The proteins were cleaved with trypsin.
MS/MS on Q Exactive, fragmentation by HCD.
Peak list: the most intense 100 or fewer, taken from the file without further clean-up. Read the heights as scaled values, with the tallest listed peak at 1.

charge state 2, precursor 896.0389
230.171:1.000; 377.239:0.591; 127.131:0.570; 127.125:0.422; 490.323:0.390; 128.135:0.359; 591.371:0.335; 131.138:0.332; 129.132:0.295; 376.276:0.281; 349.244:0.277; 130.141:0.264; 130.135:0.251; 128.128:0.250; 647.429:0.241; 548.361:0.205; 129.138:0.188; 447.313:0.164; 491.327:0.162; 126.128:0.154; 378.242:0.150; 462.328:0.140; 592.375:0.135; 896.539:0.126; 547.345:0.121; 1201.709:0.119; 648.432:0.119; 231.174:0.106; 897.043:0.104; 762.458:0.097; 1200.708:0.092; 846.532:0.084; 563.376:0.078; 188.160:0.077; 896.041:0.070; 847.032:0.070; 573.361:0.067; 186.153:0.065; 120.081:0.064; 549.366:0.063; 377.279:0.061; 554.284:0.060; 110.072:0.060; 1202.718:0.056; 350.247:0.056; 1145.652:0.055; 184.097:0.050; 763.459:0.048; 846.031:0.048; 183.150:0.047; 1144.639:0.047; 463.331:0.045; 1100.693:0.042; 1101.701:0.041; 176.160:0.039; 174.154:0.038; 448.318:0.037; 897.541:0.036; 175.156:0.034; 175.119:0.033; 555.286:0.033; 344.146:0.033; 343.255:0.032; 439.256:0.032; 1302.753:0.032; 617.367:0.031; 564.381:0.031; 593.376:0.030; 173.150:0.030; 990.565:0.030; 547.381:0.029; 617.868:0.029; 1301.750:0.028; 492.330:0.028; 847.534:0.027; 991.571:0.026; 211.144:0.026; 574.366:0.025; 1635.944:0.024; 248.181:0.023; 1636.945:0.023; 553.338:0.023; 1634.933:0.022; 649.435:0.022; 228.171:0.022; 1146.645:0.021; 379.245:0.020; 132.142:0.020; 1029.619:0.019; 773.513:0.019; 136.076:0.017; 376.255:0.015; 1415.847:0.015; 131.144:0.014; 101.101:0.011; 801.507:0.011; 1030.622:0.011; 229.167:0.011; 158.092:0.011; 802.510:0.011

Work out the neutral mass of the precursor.
1790.063 Da, found by subtracting 1.00728 from the m/z and multiplying the difference by 2.

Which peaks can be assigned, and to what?
376.28 y1; 447.31 y2; 548.36 y3; 647.43 y4; 762.46 y5; 990.57 y6; 1200.71 y8; 1301.75 y9; 377.24 b1; 490.32 b2; 591.37 b3; 801.51 b5; 1029.62 b6; 1144.64 b7; 573.36 b3-H2O; 349.24 a1; 462.33 a2; 563.38 a3; 773.51 a5; 896.04 precursor^2; 183.15 internal-PL-CO; 211.14 internal-PL; 344.15 internal-K(+100.02)D; 439.26 internal-PLK(+100.02); 554.28 internal-PLK(+100.02)D; 120.08 F immonium; 230.17 intact tag; 126.13 reporter ion; 127.13 reporter ion; 127.13 reporter ion; 128.13 reporter ion; 128.14 reporter ion; 129.13 reporter ion; 129.14 reporter ion; 130.14 reporter ion; 130.14 reporter ion; 131.14 reporter ion; 131.14 reporter ion; 132.14 reporter ion iso1; 231.17 intact tag iso1; 350.25 a1 iso1; 377.28 y1 iso1; 378.24 b1 iso1; 379.25 b1 iso2; 448.32 y2 iso1; 463.33 a2 iso1; 491.33 b2 iso1; 492.33 b2 iso2; 549.37 y3 iso1; 555.29 internal-PLK(+100.02)D iso1; 564.38 a3 iso1; 574.37 b3-H2O iso1; 592.38 b3 iso1; 593.38 b3 iso2; 648.43 y4 iso1; 649.44 y4 iso2; 763.46 y5 iso1; 802.51 b5 iso1; 896.54 precursor^2 iso1; 897.04 precursor^2 iso2; 897.54 precursor^2 iso3; 991.57 y6 iso1; 1030.62 b6 iso1; 1145.65 b7 iso1; 1201.71 y8 iso1; 1202.72 y8 iso2; 1302.75 y9 iso1

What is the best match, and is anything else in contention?
(+229.16)-FLTPLK(+100.02)DVTAK(+229.16)
Probability: 0.90

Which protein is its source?
Titin (Ttn, A2ASS6), residues 13720 to 13730.

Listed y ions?
y1, y2, y3, y4, y5, y6, y8 and y9.

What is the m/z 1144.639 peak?
That peak, m/z 1144.639, is b7: the first 7 residues (FLTPLKD), charge 1+.